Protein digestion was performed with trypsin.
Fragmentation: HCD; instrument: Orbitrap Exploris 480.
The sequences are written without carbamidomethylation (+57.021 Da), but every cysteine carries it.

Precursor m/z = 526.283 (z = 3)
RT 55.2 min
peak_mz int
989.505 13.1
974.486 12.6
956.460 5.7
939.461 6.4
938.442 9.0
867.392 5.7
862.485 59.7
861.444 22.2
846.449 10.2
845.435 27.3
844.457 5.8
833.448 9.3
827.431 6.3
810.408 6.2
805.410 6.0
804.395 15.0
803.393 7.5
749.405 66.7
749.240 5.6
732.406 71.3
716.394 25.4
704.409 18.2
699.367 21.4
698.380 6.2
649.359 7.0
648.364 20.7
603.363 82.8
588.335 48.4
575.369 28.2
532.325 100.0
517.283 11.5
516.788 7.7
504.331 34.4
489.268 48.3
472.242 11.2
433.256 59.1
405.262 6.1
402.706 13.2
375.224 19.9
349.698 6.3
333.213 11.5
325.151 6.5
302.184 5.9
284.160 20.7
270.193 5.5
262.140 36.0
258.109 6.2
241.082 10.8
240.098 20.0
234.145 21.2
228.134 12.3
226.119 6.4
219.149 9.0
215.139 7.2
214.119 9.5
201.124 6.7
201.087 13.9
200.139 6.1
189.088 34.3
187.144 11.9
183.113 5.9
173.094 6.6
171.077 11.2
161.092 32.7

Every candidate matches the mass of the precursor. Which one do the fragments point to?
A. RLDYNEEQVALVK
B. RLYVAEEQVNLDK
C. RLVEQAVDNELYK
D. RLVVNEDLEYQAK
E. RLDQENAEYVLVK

The answer is B.

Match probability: 0.99
Ions assigned: 173.09 is int AE-CO, 200.14 is int QV-CO, 201.09 is int AE, 214.12 is int VN, 228.13 is int QV, 240.10 is int EQ-H2O, 258.11 is int EQ, 262.14 is y(2), 270.19 is b(2), 302.18 is b(5)++, 349.70 is y(6)-H2O++, 375.22 is y(3), 405.26 is a(3), 433.26 is b(3), 472.24 is y(4)-NH3, 489.27 is y(4), 504.33 is a(4), 532.33 is b(4), 575.37 is a(5), 588.34 is y(5), 603.36 is b(5), 698.38 is y(6)-H2O, 699.37 is y(6)-NH3, 704.41 is a(6), 716.39 is y(6), 732.41 is b(6), 827.43 is y(7)-H2O, 833.45 is a(7), 845.44 is y(7), 861.44 is b(7), 956.46 is y(8)-H2O, 974.49 is y(8), 989.51 is b(8)